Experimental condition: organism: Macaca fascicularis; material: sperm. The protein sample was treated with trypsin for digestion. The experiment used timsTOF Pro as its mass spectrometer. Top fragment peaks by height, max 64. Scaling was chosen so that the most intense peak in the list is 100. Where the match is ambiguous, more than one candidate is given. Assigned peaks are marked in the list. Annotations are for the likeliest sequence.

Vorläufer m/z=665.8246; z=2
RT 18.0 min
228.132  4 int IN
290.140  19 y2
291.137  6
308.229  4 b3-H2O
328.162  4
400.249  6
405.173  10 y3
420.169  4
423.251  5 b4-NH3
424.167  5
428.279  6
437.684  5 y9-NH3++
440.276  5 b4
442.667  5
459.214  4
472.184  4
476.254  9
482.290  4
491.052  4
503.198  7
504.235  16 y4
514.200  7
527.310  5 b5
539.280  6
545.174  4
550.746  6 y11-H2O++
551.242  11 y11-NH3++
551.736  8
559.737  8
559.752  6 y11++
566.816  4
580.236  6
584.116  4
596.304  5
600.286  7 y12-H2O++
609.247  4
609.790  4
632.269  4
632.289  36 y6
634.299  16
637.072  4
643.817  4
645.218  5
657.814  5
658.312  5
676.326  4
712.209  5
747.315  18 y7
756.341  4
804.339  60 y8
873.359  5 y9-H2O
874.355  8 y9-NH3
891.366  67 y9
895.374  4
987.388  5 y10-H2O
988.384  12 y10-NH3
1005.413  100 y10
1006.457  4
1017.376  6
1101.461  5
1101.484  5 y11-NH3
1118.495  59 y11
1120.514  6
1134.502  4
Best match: LVINSGN(+0.98)GAVDDR
ID confidence: 0.99
Mods: deamidation on N7; Chemical formula: C54H91N17O22; Matched intensity: 69%; Backbone bonds with an ion: 9 of 12; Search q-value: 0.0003; Stretches of unproven order: L1-V2, G8-A9, D12-R13